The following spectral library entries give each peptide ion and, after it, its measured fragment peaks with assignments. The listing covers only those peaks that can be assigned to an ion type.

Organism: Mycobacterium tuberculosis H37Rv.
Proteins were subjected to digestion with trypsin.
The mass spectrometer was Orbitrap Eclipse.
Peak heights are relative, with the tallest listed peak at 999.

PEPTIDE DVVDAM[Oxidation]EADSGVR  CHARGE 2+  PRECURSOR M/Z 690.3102
175.1189; 269 <y1>
187.1080; 999 <a2>
215.1033; 671 <b2>
314.1707; 106 <b3>
418.2445; 282 <y4>
533.2715; 192 <y5>
604.3093; 295 <y6>
733.3556; 458 <y7>
816.3929; 256 <y8-64>
880.3938; 280 <y8>
887.4274; 250 <y9-64>
951.4232; 257 <y9>
1002.4559; 567 <y10-64>
1066.4568; 691 <y10>
1101.5298; 122 <y11-64>
1165.5214; 220 <y11>
Confidence: confident, 99%

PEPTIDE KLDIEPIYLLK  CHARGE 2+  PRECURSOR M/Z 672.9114
129.1021; 999 <y1-18>
130.0861; 190 <y1-17>
136.0757; 734 <Imm-Y>
147.1129; 333 <y1>
260.1972; 298 <y2>
340.1884; 149 <b3-17>
357.2150; 158 <b3>
374.2083; 284 <int(PIY)>
487.2926; 286 <int(PIYL)>
536.3461; 268 <y4>
599.3401; 172 <b5>
746.4825; 448 <y6>
809.4826; 369 <b7>
875.5164; 148 <y7>
972.5380; 314 <b8>
1085.6256; 186 <b9>
1103.6395; 413 <y9>
1216.7308; 164 <y10>
Confidence: confident, 99%

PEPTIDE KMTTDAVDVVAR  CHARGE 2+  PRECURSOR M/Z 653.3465
175.1181; 134 <y1>
260.1426; 115 <b2>
444.2933; 231 <y4>
462.2353; 114 <b4>
559.3221; 134 <y5>
644.3395; 240 <precursor-18^2+>
644.8376; 249 <precursor-17^2+>
658.3897; 137 <y6>
729.4260; 317 <y7>
844.4530; 256 <y8>
945.5005; 321 <y9>
1046.5486; 999 <y10>
1177.5892; 587 <y11>
Confidence: confident, 99%